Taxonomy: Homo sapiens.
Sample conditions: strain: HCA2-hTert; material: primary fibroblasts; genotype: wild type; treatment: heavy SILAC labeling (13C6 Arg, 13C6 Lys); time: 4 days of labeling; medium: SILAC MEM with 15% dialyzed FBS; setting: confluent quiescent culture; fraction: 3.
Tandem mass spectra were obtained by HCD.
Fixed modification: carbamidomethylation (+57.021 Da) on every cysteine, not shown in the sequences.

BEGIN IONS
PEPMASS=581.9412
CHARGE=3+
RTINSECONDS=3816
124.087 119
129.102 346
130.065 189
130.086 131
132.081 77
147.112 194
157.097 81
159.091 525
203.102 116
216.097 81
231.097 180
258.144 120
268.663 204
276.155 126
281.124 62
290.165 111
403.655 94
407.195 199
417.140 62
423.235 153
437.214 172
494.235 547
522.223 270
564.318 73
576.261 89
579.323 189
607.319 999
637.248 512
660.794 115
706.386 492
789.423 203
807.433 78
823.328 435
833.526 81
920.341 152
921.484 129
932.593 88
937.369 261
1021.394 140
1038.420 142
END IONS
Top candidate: [+43.0058]-IEHGIITNWDDMEK
Est. probability: 99%
Other possibilities: none close
Theoretical neutral mass: 1742.7934 Da; Mass error: +4.8 ppm; Matched intensity: 61%; Bond coverage: 9 of 13; Precursor neutral mass: 1742.802 Da; Residues the ladder does not order: E2-I6
Annotated peaks: a1 = 129.10; y1-NH3 = 130.09; y1 = 147.11; b1 = 157.10; immonium W = 159.09; internal-TN = 216.10; a2 = 258.14; y2 = 276.16; y6-NH3++ = 403.66; y3 = 407.20; internal-WDD = 417.14; internal-EHGI = 437.21; y4 = 522.22; y5 = 637.25; b11-NH3++ = 660.79; b6 = 706.39; b7-H2O = 789.42; b7 = 807.43; y6 = 823.33; y7-NH3 = 920.34; b8 = 921.48; y7 = 937.37; y8-NH3 = 1021.39; y8 = 1038.42